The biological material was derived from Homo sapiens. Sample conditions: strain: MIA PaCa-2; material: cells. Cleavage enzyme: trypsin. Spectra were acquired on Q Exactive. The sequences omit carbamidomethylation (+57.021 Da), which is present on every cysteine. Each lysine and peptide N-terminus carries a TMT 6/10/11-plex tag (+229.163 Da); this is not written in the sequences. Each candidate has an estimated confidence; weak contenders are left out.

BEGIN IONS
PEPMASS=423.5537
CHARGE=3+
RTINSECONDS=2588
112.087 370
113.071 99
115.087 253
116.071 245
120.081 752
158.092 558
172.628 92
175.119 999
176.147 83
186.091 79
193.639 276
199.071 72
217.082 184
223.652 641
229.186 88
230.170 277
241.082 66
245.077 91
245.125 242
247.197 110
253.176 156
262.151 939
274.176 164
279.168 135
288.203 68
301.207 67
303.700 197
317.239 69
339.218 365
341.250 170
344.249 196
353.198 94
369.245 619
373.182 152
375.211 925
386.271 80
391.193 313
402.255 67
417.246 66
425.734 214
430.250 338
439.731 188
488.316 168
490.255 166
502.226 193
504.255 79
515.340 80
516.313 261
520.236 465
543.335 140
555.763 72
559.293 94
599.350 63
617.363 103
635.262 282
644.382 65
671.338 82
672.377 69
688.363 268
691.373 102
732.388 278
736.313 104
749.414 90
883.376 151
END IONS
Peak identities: y1 +R at 175.119, y2 +S at 262.151, y3 +E at 391.193, y4 +E at 520.236, y5 +D at 635.262, y6 +T at 736.313, y7 +F at 883.376, b1 +R at 386.271, b1(2+) at 193.639, b4 +FTD at 749.414, b4(2+) at 375.211, b5(2+) +E at 439.731, b6(2+) +E at 504.255, y1-NH3 at 158.092, y2-NH3 at 245.125, y3-H2O at 373.182, y4-H2O at 502.226, b2-NH3 at 516.313, b3-NH3 at 617.363, b4-NH3 at 732.388, internal TD-H2O at 199.071, internal TD at 217.082, internal DE at 245.077, immonium R-NH3 at 112.087, immonium F at 120.081, cleaved tag at 230.170
Plausible peptides:
* RFTDEESR, firm
Elemental formula: C50[13C]4H86N15[15N]O19
Monoisotopic mass: 1267.6360 Da
Precursor error: +2.6 ppm
Intensity explained: 58%
Protein match: Bcl-2-associated transcription factor 1 (BCLAF1, Q9NYF8)
Protein positions: 339-346
Neutral mass: 1267.639 Da